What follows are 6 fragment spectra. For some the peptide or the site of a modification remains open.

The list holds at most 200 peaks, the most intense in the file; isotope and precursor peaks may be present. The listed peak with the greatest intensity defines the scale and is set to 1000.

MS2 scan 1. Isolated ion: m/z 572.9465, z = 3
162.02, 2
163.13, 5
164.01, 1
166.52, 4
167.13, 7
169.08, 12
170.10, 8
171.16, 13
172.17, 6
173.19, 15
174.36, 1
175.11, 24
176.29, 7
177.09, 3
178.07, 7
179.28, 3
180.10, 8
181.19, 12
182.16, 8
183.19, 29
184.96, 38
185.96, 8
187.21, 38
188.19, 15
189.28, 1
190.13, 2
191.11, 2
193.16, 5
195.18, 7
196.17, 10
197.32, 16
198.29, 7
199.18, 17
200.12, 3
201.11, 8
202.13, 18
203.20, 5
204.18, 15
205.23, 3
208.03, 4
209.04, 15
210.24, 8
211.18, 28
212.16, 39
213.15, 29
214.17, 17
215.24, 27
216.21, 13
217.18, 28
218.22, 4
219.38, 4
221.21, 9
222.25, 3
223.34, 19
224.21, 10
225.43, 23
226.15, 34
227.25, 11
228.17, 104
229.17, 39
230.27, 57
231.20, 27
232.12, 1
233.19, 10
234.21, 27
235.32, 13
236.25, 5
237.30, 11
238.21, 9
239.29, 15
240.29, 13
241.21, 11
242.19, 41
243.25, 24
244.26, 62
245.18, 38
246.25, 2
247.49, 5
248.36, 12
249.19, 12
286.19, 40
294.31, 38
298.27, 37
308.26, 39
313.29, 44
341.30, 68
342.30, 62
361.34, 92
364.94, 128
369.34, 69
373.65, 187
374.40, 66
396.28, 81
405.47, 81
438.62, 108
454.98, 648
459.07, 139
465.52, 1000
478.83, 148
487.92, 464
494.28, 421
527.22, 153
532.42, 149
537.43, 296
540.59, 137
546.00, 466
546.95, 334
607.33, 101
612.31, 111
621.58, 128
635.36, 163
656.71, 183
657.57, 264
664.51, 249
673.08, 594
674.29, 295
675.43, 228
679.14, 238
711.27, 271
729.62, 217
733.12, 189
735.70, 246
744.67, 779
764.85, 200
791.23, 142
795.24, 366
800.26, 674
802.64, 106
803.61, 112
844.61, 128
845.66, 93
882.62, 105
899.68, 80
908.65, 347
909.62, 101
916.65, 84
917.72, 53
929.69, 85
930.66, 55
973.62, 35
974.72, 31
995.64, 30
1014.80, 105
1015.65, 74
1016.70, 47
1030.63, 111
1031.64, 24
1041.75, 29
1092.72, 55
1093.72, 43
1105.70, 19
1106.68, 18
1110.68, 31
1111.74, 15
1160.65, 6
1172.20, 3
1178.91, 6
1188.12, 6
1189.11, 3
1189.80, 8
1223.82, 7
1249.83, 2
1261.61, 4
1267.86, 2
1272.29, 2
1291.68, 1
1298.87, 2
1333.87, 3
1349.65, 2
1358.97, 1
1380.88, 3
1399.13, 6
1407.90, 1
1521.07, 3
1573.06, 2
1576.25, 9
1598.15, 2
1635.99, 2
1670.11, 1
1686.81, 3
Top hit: (cam)-ATEEHPSPFGIPYSK (confidence 85%)
Fragment assignments: 744.67 (y13^2) | 454.98 (y8^2) | 494.28 (y4) | 795.24 (y14^2) | 908.65 (y8) | 664.51 (y6) | 527.22 (b9^2) | 612.31 (b11^2) | 909.62 (y8 isotope) | 607.33 (y5 or b5-H2O) | 396.28 (b7-H2O^2) | 405.47 (b7^2) | 341.30 (b3-H2O) | 230.27 (b2) | 1092.72 (y10) | 313.29 (b5^2) | 1093.72 (y10 isotope) | 212.16 (b2-H2O) | 1110.68 (b10) | 995.64 (y9) | 217.18 (y2-NH3) | 234.21 (y2) | 1111.74 (b10 isotope)

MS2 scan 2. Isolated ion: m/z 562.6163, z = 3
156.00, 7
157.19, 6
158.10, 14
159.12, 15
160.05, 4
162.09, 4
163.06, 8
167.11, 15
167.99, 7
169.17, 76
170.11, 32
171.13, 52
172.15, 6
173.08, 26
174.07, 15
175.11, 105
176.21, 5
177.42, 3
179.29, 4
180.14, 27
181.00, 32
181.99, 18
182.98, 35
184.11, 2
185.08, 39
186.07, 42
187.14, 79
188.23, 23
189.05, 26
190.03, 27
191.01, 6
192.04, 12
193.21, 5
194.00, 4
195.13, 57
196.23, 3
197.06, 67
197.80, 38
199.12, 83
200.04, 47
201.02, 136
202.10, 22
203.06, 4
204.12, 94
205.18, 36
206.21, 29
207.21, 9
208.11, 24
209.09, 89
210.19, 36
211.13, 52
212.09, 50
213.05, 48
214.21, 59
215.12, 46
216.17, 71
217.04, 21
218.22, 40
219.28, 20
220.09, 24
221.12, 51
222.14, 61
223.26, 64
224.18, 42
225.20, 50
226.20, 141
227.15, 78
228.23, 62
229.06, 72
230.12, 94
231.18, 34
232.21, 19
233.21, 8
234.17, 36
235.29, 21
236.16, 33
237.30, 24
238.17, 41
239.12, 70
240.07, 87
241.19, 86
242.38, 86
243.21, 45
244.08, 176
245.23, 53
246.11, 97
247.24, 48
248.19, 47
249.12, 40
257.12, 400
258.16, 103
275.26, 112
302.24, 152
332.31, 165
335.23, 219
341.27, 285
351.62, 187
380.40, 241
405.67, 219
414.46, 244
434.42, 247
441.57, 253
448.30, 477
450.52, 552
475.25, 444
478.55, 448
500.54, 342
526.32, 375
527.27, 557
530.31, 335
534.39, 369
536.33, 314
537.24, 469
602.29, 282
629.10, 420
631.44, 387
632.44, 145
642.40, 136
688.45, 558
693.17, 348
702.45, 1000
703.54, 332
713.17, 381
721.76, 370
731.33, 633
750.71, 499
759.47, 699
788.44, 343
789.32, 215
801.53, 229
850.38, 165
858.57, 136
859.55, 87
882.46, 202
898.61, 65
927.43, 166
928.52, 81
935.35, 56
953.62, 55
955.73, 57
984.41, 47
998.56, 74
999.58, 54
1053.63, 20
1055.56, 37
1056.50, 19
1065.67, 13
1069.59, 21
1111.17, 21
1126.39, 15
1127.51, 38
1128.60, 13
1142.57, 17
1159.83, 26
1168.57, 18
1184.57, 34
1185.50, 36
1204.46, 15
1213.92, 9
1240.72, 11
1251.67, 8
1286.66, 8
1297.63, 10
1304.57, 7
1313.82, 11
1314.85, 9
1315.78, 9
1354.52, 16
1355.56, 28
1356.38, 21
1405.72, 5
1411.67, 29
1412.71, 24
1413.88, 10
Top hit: GEDKD(cam)EGPVAEQVKK (confidence 40%); GEDKDE(cam)GPVAEQVKK (confidence 15%)
The doubt is over which residue is modified.
Fragment assignments (first sequence): 702.45 (y6) | 731.33 (b6) | 750.71 (y13^2) | 478.55 (y9^2) | 629.10 (y11^2) | 257.12 (y2-H2O) | 631.44 (y5) | 693.17 (y12^2) | 788.44 (b7) | 703.54 (y6 isotope) | 602.29 (b5) | 434.42 (b8-H2O^2) | 801.53 (y7) | 789.32 (b7 isotope) | 302.24 (b3) | 632.44 (y5 isotope) | 275.26 (y2) | 187.14 (b2) | 169.17 (b2-H2O) | 898.61 (y8) | 955.73 (y9) | 984.41 (b9) | 1055.56 (b10) | 1184.57 (b11) | 1411.67 (b13) | 1412.71 (b13 isotope) | 1056.50 (b10 isotope)

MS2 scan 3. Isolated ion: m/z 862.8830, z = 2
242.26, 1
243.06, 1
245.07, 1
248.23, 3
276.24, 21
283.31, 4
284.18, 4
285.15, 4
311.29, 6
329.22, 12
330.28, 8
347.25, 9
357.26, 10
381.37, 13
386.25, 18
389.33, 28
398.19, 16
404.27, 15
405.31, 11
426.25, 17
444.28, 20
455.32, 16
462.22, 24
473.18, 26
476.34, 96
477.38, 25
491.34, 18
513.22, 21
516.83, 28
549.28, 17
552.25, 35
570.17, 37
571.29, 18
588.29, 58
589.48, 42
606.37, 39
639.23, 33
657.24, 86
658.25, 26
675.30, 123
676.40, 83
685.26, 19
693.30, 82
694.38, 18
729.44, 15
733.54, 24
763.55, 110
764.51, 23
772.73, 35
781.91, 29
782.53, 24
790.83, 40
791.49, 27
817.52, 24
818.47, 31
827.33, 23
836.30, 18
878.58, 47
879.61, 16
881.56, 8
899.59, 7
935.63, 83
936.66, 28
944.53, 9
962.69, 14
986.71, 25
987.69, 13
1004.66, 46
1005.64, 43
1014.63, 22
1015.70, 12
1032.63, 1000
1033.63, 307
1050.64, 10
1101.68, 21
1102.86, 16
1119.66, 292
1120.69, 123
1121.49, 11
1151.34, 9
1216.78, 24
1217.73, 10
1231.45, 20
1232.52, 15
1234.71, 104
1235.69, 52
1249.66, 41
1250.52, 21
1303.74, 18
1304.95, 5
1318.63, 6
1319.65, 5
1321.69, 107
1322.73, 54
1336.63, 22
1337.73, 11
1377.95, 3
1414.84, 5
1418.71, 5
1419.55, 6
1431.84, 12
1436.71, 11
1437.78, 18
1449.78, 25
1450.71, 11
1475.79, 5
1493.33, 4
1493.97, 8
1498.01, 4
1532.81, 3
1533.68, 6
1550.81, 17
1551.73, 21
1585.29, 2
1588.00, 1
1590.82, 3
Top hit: GSSGDSDSPGS(fo)SSLSLTR (confidence 65%); GSSGDSDSPGSS(fo)SLSLTR (confidence 20%)
The doubt is over which residue is modified.
Fragment assignments (first sequence): 1032.63 (y10) | 1033.63 (y10 isotope) | 1119.66 (y11) | 675.30 (b8-H2O) | 1120.69 (y11 isotope) | 763.55 (y7) | 1321.69 (y13) | 1234.71 (y12) | 476.34 (y4) | 935.63 (y9) | 693.30 (b8) | 588.29 (b7-H2O) | 1322.73 (y13 isotope) | 1235.69 (y12 isotope) | 878.58 (y8) | 589.48 (y5) | 1249.66 (b14) | 606.37 (b7) | 781.91 (y16-H2O^2) | 516.83 (y10^2) | 936.66 (y9 isotope) | 389.33 (y3) | 473.18 (b6-H2O) | 477.38 (y4 isotope) | 1449.78 (b16) | 1216.78 (y12-H2O) | 764.51 (y7 isotope) | 1014.63 (y10-H2O) | 1336.63 (b15) | 276.24 (y2) | 1250.52 (b14 isotope) | 1101.68 (y11-H2O) | 694.38 (b8 isotope) | 1102.86 (y11-H2O isotope) | 879.61 (y8 isotope) | 1015.70 (y10-H2O isotope) | 1450.71 (b16 isotope) | 1337.73 (b15 isotope) | 1217.73 (y12-H2O isotope)

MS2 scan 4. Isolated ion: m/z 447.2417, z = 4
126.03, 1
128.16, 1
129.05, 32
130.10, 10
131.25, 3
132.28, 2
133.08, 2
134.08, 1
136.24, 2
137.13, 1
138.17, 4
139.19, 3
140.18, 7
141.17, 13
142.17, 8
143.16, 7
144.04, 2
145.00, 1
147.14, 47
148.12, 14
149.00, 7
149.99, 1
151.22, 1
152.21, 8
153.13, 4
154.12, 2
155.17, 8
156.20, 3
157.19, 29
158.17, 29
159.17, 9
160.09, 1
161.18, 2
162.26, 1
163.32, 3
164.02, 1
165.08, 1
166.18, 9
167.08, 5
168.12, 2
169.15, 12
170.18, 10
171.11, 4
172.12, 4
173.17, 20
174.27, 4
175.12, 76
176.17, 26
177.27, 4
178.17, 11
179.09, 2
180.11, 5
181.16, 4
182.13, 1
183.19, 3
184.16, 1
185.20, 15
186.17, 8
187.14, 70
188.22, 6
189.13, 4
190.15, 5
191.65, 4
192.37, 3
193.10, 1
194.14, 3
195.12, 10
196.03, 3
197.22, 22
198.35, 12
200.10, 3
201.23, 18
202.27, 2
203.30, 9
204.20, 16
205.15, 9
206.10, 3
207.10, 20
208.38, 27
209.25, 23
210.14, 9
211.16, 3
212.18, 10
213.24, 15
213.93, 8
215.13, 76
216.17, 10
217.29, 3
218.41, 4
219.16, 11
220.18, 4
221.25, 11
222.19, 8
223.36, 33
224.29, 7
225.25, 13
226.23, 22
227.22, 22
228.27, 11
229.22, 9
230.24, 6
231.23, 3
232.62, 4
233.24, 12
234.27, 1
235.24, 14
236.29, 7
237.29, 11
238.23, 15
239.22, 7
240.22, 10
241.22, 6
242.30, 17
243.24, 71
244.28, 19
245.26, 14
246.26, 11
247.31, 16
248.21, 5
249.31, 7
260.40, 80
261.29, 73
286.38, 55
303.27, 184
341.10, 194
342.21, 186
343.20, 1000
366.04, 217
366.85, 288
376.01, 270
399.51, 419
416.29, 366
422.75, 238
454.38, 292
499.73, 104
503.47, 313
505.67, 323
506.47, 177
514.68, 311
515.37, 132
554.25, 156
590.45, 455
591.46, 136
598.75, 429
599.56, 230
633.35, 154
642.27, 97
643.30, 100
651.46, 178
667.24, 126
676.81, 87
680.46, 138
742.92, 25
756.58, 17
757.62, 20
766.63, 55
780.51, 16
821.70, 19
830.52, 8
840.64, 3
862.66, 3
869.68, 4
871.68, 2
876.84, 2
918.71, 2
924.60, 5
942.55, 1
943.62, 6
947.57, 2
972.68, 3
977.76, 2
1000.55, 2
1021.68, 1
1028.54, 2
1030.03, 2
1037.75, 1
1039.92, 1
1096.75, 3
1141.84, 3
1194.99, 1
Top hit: RPAQ(deam)PHRPSPASSLQR (confidence 70%); R(cit)PAQPHRPSPASSLQR (confidence 10%)
The doubt is over which residue is modified.
Fragment assignments (first sequence): 590.45 (y5) | 598.75 (b11^2) | 416.29 (y3) | 503.47 (y4) | 514.68 (b9^2) | 454.38 (b4) | 376.01 (b10^3) | 422.75 (b7^2 or b12-H2O^3) | 303.27 (y2) | 633.35 (b12-H2O^2) | 591.46 (y5 isotope) | 667.24 (y12^2) | 642.27 (b12^2) | 175.12 (y1) | 158.17 (y1-NH3) | 157.19 (y1-H2O) | 226.23 (a2)

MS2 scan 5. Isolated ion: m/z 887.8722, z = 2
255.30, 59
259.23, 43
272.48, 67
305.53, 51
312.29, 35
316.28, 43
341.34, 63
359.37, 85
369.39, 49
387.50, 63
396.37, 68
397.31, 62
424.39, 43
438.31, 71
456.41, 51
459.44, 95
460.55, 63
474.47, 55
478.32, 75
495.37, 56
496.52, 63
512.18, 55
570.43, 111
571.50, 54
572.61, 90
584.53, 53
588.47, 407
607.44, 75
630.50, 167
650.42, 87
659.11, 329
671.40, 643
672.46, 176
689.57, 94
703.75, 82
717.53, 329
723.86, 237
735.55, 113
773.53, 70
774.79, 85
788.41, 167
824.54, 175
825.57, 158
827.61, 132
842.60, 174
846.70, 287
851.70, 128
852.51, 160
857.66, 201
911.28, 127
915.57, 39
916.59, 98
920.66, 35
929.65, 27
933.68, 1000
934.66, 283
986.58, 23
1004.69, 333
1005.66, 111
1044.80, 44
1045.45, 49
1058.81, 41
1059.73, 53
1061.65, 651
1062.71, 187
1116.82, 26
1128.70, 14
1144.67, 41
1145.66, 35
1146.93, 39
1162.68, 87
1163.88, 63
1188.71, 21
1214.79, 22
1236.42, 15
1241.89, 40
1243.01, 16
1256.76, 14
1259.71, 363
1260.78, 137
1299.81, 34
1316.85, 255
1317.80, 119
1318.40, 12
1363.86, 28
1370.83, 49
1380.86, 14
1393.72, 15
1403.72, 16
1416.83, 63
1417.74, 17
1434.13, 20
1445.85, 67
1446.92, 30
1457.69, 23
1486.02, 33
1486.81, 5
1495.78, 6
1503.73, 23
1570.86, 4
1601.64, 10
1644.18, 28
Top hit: EAEEGPTGASES(fo)QDSPR (confidence 75%); EAEEGPTGASESQDS(fo)PR (confidence 10%)
The doubt is over which residue is modified.
Fragment assignments (first sequence): 933.68 (y8) | 1061.65 (y10) | 1259.71 (y12) | 1004.69 (y9) | 659.11 (y13^2) | 717.53 (y6) | 846.70 (y7) | 934.66 (y8 isotope) | 1316.85 (y13) | 1062.71 (y10 isotope) | 824.54 (b9-H2O) | 842.60 (b9) | 630.50 (y12^2) | 1260.78 (y12 isotope) | 1317.80 (y13 isotope) | 1005.66 (y9 isotope) | 916.59 (y8-NH3) | 459.44 (b4) | 1162.68 (y11) | 359.37 (y3) | 272.48 (y2) | 1445.85 (y14) | 1416.83 (b14) | 341.34 (y3-H2O) | 255.30 (y2-NH3) | 474.47 (y4) | 584.53 (y5-H2O) | 456.41 (y4-H2O) | 1144.67 (y11-H2O) | 1241.89 (y12-H2O) | 915.57 (y8-H2O) | 312.29 (b3-H2O) | 1299.81 (y13-NH3) | 1446.92 (y14 isotope) | 929.65 (b10) | 1503.73 (b15) | 986.58 (y9-H2O) | 1417.74 (b14 isotope) | 1243.01 (y12-H2O isotope)

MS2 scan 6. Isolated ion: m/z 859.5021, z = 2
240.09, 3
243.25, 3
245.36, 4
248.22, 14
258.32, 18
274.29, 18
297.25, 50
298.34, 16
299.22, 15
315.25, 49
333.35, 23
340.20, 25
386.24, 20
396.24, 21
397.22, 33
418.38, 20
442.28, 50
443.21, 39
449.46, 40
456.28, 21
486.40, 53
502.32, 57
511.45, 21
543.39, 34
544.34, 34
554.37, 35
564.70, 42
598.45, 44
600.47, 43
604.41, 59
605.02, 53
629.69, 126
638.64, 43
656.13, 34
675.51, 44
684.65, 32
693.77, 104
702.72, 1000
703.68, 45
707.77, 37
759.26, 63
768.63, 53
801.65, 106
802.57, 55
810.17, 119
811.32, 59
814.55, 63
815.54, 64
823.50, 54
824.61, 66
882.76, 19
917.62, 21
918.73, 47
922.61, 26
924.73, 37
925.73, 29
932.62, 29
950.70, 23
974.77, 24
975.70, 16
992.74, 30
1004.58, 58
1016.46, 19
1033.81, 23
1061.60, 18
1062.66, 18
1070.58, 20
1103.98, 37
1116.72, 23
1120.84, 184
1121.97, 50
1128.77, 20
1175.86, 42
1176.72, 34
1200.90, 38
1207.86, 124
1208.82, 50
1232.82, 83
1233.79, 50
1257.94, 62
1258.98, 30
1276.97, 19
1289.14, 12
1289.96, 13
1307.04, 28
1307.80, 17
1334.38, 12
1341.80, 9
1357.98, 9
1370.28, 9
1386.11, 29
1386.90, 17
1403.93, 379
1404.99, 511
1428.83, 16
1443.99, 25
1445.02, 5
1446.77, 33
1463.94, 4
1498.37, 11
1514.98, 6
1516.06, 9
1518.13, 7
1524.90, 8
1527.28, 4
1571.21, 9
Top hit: NSIPVSPVRPKPIE(cam)K (confidence 65%); NSIPVSPVRPK(cam)PIEK (confidence 5%)
The doubt is over which residue is modified.
Fragment assignments (first sequence): 702.72 (y12^2) | 1403.93 (y12) | 1120.84 (y9) | 1207.86 (y10) | 693.77 (b13^2 or y12-H2O^2) | 759.26 (y13^2) | 768.63 (y6) | 1121.97 (y9 isotope) | 1208.82 (y10 isotope) | 297.25 (b3-H2O) | 598.45 (b6) | 1175.86 (b11) | 924.73 (y7) | 1176.72 (b11 isotope) | 543.39 (y4) | 932.62 (b9-H2O) | 1307.04 (y11) | 333.35 (y2) | 950.70 (b9) | 511.45 (b5)

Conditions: Species sampled: Homo sapiens. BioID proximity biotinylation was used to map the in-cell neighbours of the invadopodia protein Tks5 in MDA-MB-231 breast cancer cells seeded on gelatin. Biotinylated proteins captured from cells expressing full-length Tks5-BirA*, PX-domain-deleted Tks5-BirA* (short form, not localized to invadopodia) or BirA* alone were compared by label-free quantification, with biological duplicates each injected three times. enzyme=trypsin. Instrument for these spectra: LTQ Orbitrap Velos. Fragment tolerance: 0.5 m/z.